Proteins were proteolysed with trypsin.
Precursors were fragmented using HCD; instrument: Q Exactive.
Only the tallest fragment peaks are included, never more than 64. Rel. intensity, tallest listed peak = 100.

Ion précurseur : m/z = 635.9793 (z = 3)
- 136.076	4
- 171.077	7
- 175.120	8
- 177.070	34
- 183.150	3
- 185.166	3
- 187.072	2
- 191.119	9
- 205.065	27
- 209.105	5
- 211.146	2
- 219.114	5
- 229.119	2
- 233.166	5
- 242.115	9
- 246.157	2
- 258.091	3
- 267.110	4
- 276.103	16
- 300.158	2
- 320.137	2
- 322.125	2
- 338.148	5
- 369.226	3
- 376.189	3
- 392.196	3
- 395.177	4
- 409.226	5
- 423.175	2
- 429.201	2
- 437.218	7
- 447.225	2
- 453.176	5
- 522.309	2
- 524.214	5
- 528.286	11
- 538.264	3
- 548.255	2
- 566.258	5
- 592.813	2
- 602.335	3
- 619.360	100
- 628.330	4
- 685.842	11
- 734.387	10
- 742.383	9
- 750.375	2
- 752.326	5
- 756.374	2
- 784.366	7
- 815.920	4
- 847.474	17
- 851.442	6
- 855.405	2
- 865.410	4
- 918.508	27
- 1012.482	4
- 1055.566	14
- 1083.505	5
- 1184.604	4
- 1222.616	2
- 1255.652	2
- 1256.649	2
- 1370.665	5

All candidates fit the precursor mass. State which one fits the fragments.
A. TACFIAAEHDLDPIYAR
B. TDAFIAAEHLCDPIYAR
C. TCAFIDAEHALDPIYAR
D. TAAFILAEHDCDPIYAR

Best fit: C
Matched b and y ions: 13 for A, 6 for B, 22 for C and 6 for D.

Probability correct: 99%
Peak labels: 175.120 y1 +R; 246.157 y2 +A; 409.226 y3 +Y; 522.309 y4 +I; 619.360 y5 +P; 734.387 y6 +D; 847.474 y7 +L; 918.508 y8 +A; 1055.566 y9 +H; 528.286 y9++; 1184.604 y10 +E; 592.813 y10++; 1255.652 y11 +A; 628.330 y11++; 1370.665 y12 +D; 685.842 y12++; 742.383 y13++ +I; 815.920 y14++ +F; 851.442 y15++ +A; 205.065 b2 +TC; 276.103 b3 +A; 423.175 b4 +F; 392.196 y3-NH3; 602.335 y5-NH3; 258.091 b3-H2O; 177.070 a2; 395.177 a4; 183.150 internal PI-CO; 187.072 internal DA; 191.119 internal AF-CO; 209.105 internal HA; 211.146 internal PI; 219.114 internal AF; 229.119 internal ID; 267.110 internal EH; 300.158 internal IDA; 320.137 internal AEH-H2O; 322.125 internal CAF; 338.148 internal AEH; 376.189 internal FID; 429.201 internal IDAE; 437.218 internal HALD; 447.225 internal AFID; 453.176 internal DAEH; 136.076 Imm-Y; 1256.649 y11 isotope